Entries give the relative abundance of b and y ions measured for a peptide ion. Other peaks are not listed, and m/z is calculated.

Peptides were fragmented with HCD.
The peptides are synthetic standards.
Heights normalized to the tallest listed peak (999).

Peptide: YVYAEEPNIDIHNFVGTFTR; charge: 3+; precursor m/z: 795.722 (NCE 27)
- 175.12 = 60 [y1]
- 263.14 = 564 [b2]
- 423.24 = 23 [y3]
- 426.20 = 199 [b3]
- 497.24 = 71 [b4]
- 539.78 = 43 [y9^2+]
- 581.30 = 115 [y5]
- 596.32 = 58 [y10^2+]
- 626.28 = 47 [b5]
- 653.83 = 39 [y11^2+]
- 680.37 = 63 [y6]
- 710.37 = 26 [y12^2+]
- 755.32 = 29 [b6]
- 767.39 = 28 [y13^2+]
- 815.92 = 999 [y14^2+]
- 827.44 = 53 [y7]
- 880.44 = 183 [y15^2+]
- 941.48 = 120 [y8]
- 944.96 = 336 [y16^2+]
- 980.48 = 413 [y17^2+]
- 1062.01 = 791 [y18^2+]
- 1078.54 = 133 [y9]
- 1191.63 = 72 [y10]
- 1306.65 = 88 [y11]
- 1307.62 = 56 [b11]
- 1630.83 = 37 [y14]

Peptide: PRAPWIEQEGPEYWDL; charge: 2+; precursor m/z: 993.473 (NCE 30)
- 132.10 = 38 [y1]
- 247.13 = 174 [y2]
- 254.16 = 623 [b2]
- 325.20 = 495 [b3]
- 422.25 = 46 [b4]
- 433.21 = 291 [y3]
- 489.76 = 36 [b8^2+]
- 554.28 = 61 [b9^2+]
- 582.79 = 156 [b10^2+]
- 596.27 = 117 [y4]
- 608.33 = 573 [b5]
- 631.32 = 115 [b11^2+]
- 695.84 = 882 [b12^2+]
- 721.41 = 999 [b6]
- 777.37 = 520 [b13^2+]
- 850.46 = 845 [b7]
- 870.41 = 177 [b14^2+]
- 879.39 = 191 [y7]
- 927.93 = 426 [b15^2+]
- 978.52 = 487 [b8]
- 1008.43 = 54 [y8]
- 1107.56 = 852 [b9]
- 1164.58 = 688 [b10]
- 1261.63 = 24 [b11]
- 1390.68 = 715 [b12]
- 1553.74 = 429 [b13]

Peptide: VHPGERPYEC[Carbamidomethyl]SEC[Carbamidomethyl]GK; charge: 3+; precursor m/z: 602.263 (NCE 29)
- 147.11 = 58 [y1]
- 204.13 = 54 [y2]
- 237.13 = 267 [b2]
- 364.16 = 47 [y3]
- 493.21 = 13 [y4]
- 643.27 = 15 [y10^2+]
- 736.30 = 66 [y12^2+]
- 784.83 = 999 [y13^2+]
- 829.84 = 12 [b14^2+]
- 853.36 = 11 [y14^2+]

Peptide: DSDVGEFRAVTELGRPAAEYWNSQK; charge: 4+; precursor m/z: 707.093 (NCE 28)
- 147.11 = 63 [y1]
- 203.07 = 115 [b2]
- 275.17 = 16 [y2]
- 318.09 = 307 [b3]
- 417.16 = 55 [b4]
- 453.70 = 12 [b8^2+]
- 703.84 = 61 [y12^2+]
- 741.72 = 126 [y19^3+]
- 760.39 = 75 [y13^2+]
- 784.73 = 41 [y20^3+]
- 803.74 = 999 [y21^3+]
- 824.91 = 119 [y14^2+]
- 836.76 = 225 [y22^3+]
- 875.10 = 359 [y23^3+]
- 875.43 = 645 [y15^2+]

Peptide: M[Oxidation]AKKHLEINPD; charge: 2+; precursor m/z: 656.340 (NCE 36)
- 219.08 = 35 [b2]
- 231.10 = 999 [y2]
- 345.14 = 56 [y3]
- 347.17 = 36 [b3]
- 363.21 = 37 [b6^2+]
- 427.73 = 91 [b7^2+]
- 475.27 = 36 [b4]
- 484.27 = 99 [b8^2+]
- 541.29 = 39 [b9^2+]
- 612.33 = 35 [b5]
- 725.41 = 64 [b6]
- 854.46 = 46 [b7]
- 967.54 = 71 [b8]
- 1081.58 = 116 [b9]

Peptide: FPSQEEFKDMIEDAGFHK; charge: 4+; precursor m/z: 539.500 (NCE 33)
- 142.59 = 7 [y2^2+]
- 147.11 = 173 [y1]
- 216.12 = 19 [y3^2+]
- 244.63 = 124 [y4^2+]
- 245.13 = 274 [b2]
- 280.15 = 498 [y5^2+]
- 284.17 = 581 [y2]
- 332.16 = 85 [b3]
- 337.67 = 191 [y6^2+]
- 402.19 = 62 [y7^2+]
- 431.24 = 141 [y3]
- 458.73 = 38 [y8^2+]
- 460.22 = 119 [b4]
- 479.90 = 20 [y12^3+]
- 488.26 = 999 [y4]
- 497.24 = 15 [b8^2+]
- 524.25 = 18 [y9^2+]
- 554.75 = 612 [b9^2+]
- 559.30 = 751 [y5]
- 581.76 = 76 [y10^2+]
- 620.27 = 356 [b10^2+]
- 637.62 = 38 [y16^3+]
- 645.81 = 94 [y11^2+]
- 669.98 = 160 [y17^3+]
- 670.30 = 247 [b17^3+]
- 674.33 = 868 [y6]
- 676.81 = 54 [b11^2+]
- 718.30 = 310 [b6]
- 741.33 = 39 [b12^2+]
- 783.87 = 51 [y13^2+]
- 798.85 = 78 [b13^2+]
- 803.37 = 709 [y7]
- 848.39 = 147 [y14^2+]
- 865.37 = 149 [b7]
- 912.42 = 19 [y15^2+]
- 916.45 = 158 [y8]
- 955.93 = 170 [y16^2+]
- 993.47 = 38 [b8]
- 1047.49 = 74 [y9]
- 1108.49 = 83 [b9]
- 1162.52 = 141 [y10]
- 1239.54 = 51 [b10]

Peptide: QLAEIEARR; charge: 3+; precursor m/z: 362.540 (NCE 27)
- 175.12 = 158 [y1]
- 201.63 = 223 [y3^2+]
- 266.15 = 63 [y4^2+]
- 322.70 = 277 [y5^2+]
- 387.22 = 288 [y6^2+]
- 422.74 = 999 [y7^2+]
- 456.25 = 21 [b8^2+]
- 479.28 = 135 [y8^2+]
- 531.30 = 20 [y4]

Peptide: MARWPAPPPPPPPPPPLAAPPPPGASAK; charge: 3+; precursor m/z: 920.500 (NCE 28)
- 147.11 = 113 [y1]
- 305.18 = 66 [y3]
- 405.71 = 234 [b7^2+]
- 454.23 = 398 [b8^2+]
- 482.27 = 79 [y11^2+]
- 502.76 = 681 [b9^2+]
- 530.29 = 102 [y6]
- 545.27 = 78 [b4]
- 551.29 = 759 [b10^2+]
- 599.81 = 347 [b11^2+]
- 627.35 = 288 [y7]
- 635.86 = 376 [y14^2+]
- 648.34 = 337 [b12^2+]
- 684.39 = 374 [y15^2+]
- 696.87 = 305 [b13^2+]
- 713.36 = 379 [b6]
- 724.40 = 256 [y8]
- 732.91 = 773 [y16^2+]
- 745.39 = 86 [b14^2+]
- 781.44 = 483 [y17^2+]
- 810.41 = 125 [b7]
- 821.45 = 999 [y9]
- 829.97 = 303 [y18^2+]
- 878.49 = 180 [y19^2+]
- 892.49 = 167 [y10]
- 907.46 = 133 [b8]
- 934.51 = 73 [b18^2+]
- 1004.51 = 228 [b9]
- 1101.57 = 316 [b10]
- 1198.62 = 243 [b11]
- 1270.72 = 248 [y14]
- 1295.67 = 157 [b12]
- 1367.77 = 260 [y15]
- 1392.72 = 100 [b13]
- 1464.82 = 159 [y16]
- 1561.87 = 93 [y17]

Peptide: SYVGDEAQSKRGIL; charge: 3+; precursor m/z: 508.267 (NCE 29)
- 132.10 = 6 [y1]
- 245.19 = 2 [y2]
- 251.10 = 253 [b2]
- 337.22 = 2 [y6^2+]
- 350.17 = 18 [b3]
- 401.25 = 9 [y7^2+]
- 436.77 = 39 [y8^2+]
- 458.31 = 22 [y4]
- 501.29 = 94 [y9^2+]
- 558.80 = 70 [y10^2+]
- 586.40 = 17 [y5]
- 587.31 = 713 [y11^2+]
- 636.85 = 999 [y12^2+]
- 673.44 = 53 [y6]
- 718.38 = 21 [y13^2+]
- 801.49 = 44 [y7]
- 872.53 = 31 [y8]
- 1001.57 = 7 [y9]
- 1116.60 = 4 [y10]
- 1173.62 = 8 [y11]

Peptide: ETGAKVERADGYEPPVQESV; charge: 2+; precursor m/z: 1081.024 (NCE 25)
- 205.12 = 17 [y2]
- 334.16 = 9 [y3]
- 359.16 = 12 [b4]
- 462.22 = 83 [y4]
- 586.32 = 30 [b6]
- 658.34 = 63 [y6]
- 715.36 = 19 [b7]
- 752.36 = 58 [b14^2+]
- 755.39 = 999 [y7]
- 800.88 = 31 [b15^2+]
- 850.42 = 125 [b16^2+]
- 871.46 = 21 [b8]
- 884.44 = 46 [y8]
- 901.95 = 17 [y16^2+]
- 914.45 = 226 [b17^2+]
- 937.47 = 9 [y17^2+]
- 942.50 = 26 [b9]
- 965.98 = 36 [y18^2+]
- 978.97 = 313 [b18^2+]
- 1016.50 = 42 [y19^2+]
- 1022.48 = 190 [b19^2+]
- 1047.50 = 9 [y9]
- 1057.53 = 159 [b10]
- 1104.52 = 83 [y10]
- 1114.55 = 14 [b11]
- 1277.61 = 88 [b12]
- 1406.65 = 521 [b13]
- 1446.69 = 12 [y13]
- 1503.71 = 20 [b14]
- 1575.73 = 17 [y14]
- 1674.80 = 17 [y15]
- 1699.83 = 55 [b16]